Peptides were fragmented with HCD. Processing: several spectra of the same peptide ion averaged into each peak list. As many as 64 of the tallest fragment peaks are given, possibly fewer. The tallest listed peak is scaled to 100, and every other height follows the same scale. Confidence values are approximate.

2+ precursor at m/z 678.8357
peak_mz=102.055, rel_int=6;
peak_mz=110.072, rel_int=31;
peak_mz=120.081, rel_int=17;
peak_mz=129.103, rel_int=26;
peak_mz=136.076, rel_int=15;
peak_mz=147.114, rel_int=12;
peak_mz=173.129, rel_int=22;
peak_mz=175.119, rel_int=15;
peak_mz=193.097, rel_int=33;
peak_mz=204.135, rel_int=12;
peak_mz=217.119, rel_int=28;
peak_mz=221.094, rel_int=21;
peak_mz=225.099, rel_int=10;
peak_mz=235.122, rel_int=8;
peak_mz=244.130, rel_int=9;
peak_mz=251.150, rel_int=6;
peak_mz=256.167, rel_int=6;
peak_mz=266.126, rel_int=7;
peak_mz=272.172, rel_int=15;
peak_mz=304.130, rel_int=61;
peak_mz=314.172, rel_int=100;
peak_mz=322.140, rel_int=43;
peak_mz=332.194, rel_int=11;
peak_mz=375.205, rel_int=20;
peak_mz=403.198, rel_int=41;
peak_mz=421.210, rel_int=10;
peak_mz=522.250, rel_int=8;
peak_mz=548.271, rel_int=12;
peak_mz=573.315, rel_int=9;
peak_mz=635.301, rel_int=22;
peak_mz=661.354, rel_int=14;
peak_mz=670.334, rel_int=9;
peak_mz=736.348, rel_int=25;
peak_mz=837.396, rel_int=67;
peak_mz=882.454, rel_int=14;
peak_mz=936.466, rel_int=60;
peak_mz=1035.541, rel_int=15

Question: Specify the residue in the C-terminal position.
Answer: It is lysine (K).

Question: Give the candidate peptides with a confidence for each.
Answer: {"GYTVVTTSSEQGK": "almost certain, 99%"}

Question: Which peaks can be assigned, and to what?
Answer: y1 at 147.114, y2 at 204.135, y3 at 332.194, y5 at 548.271, y6 at 635.301, y7 at 736.348, y8 at 837.396, y9 at 936.466, y10 at 1035.541, b2 at 221.094, b3 at 322.140, b4 at 421.210, y1-18 at 129.103, b3-18 at 304.130, b4-18 at 403.198, a2 at 193.097, prec-17^2+ at 670.334, imm E at 102.055, imm Y at 136.076

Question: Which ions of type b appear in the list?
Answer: b2, b3 and b4.